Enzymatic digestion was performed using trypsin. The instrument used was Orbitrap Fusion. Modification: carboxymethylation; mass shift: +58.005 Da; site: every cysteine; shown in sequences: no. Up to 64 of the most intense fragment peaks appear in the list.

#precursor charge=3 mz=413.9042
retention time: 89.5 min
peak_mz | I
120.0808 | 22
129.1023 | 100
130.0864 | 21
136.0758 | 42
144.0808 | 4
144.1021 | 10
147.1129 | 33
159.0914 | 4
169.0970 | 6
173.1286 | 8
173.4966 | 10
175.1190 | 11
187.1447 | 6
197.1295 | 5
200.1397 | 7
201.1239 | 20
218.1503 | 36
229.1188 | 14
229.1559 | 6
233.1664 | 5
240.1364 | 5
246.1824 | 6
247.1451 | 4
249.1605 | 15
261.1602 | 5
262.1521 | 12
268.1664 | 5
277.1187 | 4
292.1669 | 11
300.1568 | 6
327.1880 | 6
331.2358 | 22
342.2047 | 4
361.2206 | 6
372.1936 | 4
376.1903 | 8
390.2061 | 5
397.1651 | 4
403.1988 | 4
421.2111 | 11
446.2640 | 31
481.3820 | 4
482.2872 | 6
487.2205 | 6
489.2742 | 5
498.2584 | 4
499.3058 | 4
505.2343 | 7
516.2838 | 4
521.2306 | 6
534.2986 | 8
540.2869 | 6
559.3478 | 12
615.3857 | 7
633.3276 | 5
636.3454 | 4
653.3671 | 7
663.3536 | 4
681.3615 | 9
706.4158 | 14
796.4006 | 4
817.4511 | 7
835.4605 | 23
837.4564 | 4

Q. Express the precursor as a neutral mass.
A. Multiplying (m/z − 1.00728) by 3 gives a neutral mass of 1238.691 Da.

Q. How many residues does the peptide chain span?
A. Length: 10 residues.

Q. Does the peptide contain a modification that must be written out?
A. No, none.

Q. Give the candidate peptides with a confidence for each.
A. LYKEFIDLAK, 99%

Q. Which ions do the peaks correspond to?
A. 120.08 [imm(F)]; 129.10 [y_1-H2O]; 130.09 [y_1-NH3]; 136.08 [imm(Y)]; 147.11 [y_1]; 200.14 [y_2-H2O]; 201.12 [y_2-NH3]; 218.15 [y_2]; 229.12 [ID internal]; 233.17 [FI-CO internal]; 249.16 [a_2]; 261.16 [FI internal]; 277.12 [EF internal]; 292.17 [YK internal]; 300.16 [DLA internal]; 331.24 [y_3]; 342.20 [IDL internal]; 372.19 [EFI-H2O internal]; 376.19 [FID internal]; 390.21 [EFI internal]; 403.20 [YKE-H2O internal]; 421.21 [YKE internal]; 446.26 [y_4]; 482.29 [y_8²⁺]; 489.27 [FIDL internal]; 505.23 [EFID internal]; 516.28 [b_4-H2O]; 534.30 [b_4]; 559.35 [y_5]; 653.37 [a_5]; 663.35 [b_5-H2O]; 681.36 [b_5]; 706.42 [y_6]; 817.45 [y_7-H2O]; 835.46 [y_7]

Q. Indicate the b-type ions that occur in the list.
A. b4 and b5.

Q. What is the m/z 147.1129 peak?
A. It is y_1 at m/z 147.1129: the last residue (K), charge 1+.